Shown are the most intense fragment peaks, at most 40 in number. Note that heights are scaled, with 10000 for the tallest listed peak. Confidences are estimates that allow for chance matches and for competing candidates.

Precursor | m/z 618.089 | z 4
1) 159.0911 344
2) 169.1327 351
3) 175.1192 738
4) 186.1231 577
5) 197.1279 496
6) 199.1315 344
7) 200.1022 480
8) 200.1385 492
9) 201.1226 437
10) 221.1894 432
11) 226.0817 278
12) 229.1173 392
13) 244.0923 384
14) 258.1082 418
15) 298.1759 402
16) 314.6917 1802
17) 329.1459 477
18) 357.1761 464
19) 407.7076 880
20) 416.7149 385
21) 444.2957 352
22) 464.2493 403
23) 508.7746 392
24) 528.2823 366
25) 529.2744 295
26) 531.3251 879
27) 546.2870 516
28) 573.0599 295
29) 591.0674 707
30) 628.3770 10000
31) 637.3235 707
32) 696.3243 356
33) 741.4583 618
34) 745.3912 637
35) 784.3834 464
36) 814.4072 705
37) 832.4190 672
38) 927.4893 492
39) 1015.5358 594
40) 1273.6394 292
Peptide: PVTFTAQSIAQEVENLIPSGLVR
ID confidence: very high, 99%
Lower-ranked matches: none found
PTMs: none
Intensity explained: 75%
Backbone bonds with an ion: 11 of 22
Precursor neutral mass: 2468.327 Da
Order not fixed by the main ion series: P1-V2, F4-T5, A6-Q7, I9-E12, V13-L16, G20-V22
Annotation: y1 175.1192, y4 444.2957, y5 531.3251, y6 628.3770, y6(2+) 314.6917, y7 741.4583, b2 197.1279, b3 298.1759, b5 546.2870, b7 745.3912, b8 832.4190, b12 1273.6394, b5-18 528.2823, b8-18 814.4072, b9-18 927.4893, a2 169.1327, int. AQ 200.1022, int. VT 201.1226, int. EN-18 226.0817, int. EV 229.1173, int. EN 244.0923, int. QE 258.1082, int. AQE 329.1459, int. QEV 357.1761

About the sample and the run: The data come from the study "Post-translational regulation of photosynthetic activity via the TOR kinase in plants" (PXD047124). Species sampled: Nicotiana benthamiana. Agroinfiltrated leaves; biotin-labelled proteins enriched on streptavidin beads, or GFP-fusions immunoprecipitated with anti-GFP nanobody beads; on-bead or S-trap trypsin digestion; C18 nanoLC, Q Exactive Plus positive mode, top-10 DDA. Enzymatic digestion was performed using trypsin. The fragments were produced by HCD.